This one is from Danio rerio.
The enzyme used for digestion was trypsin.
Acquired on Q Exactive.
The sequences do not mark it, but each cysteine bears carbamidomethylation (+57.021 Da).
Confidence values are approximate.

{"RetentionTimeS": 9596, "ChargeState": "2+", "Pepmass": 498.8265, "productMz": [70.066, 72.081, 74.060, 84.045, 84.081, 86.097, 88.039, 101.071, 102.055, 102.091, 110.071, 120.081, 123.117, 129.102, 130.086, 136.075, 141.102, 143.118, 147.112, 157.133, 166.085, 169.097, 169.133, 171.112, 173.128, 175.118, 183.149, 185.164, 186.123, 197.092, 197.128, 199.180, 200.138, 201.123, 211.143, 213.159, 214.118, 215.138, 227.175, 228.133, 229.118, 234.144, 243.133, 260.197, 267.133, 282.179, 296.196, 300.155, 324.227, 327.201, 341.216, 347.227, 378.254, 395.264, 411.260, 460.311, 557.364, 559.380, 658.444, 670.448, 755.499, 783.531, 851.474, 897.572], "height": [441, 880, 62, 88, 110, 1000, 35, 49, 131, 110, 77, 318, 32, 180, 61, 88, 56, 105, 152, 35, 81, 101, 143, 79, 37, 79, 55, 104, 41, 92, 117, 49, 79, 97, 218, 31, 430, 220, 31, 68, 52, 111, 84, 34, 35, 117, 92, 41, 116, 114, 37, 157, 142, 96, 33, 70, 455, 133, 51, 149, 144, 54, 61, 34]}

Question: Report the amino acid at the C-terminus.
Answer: K, that is, lysine.

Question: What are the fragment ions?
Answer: 147.112: y1 +K; 234.144: y2 +S; 347.227: y3 +I; 460.311: y4 +L; 557.364: y5 +P; 670.448: y6 +I; 783.531: y7 +I; 897.572: y8 +N; 214.118: b2 +VN; 327.201: b3 +I; 129.102: y1-H2O; 130.086: y1-NH3; 197.092: b2-NH3; 186.123: a2; 173.128: internal IS-CO; 183.149: internal IP-CO; 199.180: internal II-CO; 200.138: internal NI-CO; 201.123: internal IS; 211.143: internal IP; 227.175: internal II; 228.133: internal NI; 324.227: internal IIP; 341.216: internal NII; 411.260: internal PLIS; 70.066: imm(P); 72.081: imm(V); 84.081: imm(K-NH3); 86.097: imm(L/I)

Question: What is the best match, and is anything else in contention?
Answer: VNIIPLISK [0.99]

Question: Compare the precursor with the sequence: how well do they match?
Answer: Theory gives m/z 498.8262; the error is then +0.5 ppm.

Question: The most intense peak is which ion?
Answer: That's imm(L/I) at m/z 86.097, in other words the immonium ion of leucine or isoleucine.

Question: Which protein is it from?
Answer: Septin 5a isoform X1 (septin5a, A0AC58G6A5), residues 187 to 195.